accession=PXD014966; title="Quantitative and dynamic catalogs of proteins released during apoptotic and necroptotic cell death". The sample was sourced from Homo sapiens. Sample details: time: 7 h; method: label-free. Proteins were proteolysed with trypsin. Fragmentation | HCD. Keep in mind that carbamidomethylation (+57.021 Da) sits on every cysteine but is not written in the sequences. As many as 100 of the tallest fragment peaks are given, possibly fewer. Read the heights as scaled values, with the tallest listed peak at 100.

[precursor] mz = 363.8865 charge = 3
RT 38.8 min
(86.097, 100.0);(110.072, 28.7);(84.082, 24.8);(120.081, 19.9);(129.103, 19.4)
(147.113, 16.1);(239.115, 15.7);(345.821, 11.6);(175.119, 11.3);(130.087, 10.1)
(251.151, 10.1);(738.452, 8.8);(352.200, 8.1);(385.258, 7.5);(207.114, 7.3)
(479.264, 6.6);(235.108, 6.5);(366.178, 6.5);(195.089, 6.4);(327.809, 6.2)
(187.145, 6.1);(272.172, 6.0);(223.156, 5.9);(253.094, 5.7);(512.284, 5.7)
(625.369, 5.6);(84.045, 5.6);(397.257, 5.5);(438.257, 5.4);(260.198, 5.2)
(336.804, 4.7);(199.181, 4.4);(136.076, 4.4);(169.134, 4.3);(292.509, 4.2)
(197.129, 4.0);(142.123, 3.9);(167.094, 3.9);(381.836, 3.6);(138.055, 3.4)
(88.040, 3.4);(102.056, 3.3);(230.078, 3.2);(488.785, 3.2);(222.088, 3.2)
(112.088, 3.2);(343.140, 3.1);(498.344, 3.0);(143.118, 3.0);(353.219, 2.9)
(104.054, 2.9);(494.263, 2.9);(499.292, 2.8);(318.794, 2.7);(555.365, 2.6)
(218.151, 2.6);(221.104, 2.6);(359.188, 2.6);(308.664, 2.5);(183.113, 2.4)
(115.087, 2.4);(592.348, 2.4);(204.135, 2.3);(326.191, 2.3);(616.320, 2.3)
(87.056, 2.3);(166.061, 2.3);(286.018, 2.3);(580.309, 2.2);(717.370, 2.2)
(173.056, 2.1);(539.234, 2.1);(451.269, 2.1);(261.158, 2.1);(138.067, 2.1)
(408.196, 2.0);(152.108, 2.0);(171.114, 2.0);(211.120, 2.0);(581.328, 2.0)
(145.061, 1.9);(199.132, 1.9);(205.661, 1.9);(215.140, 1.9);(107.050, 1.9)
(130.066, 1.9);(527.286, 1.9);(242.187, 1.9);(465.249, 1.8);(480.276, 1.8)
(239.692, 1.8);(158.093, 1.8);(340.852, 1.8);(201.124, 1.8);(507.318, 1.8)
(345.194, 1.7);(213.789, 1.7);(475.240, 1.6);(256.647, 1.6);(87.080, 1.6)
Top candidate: LTHLIDHLK
P(correct): 99%
Not ruled out: none
PTMs: none
Elemental formula: C50H84N14O13
Mass error: +3.2 ppm
Intensity explained: 51%
Bonds covered: 8 of 8
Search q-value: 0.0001
From protein: Pericentriolar material 1 protein (PCM1, Q15154)
Residues: 239-247
Taxon: Homo sapiens
Labelled peaks:
mz,ion
84.082,immonium K-17
86.097,immonium L/I
88.040,immonium D
110.072,immonium H
129.103,y1-18
130.087,y1-17
147.113,y1
187.145,a2
197.129,b2-18
199.132,y3^2+
215.140,b2
242.187,y2-18
256.647,y4^2+
260.198,y2
292.509,y7^3+
326.191,y8^3+
352.200,b3
366.178,int. IDH
397.257,y3
438.257,y7^2+
479.264,int. HLID
480.276,y8-17^2+
488.785,y8^2+
512.284,y4
625.369,y5
738.452,y6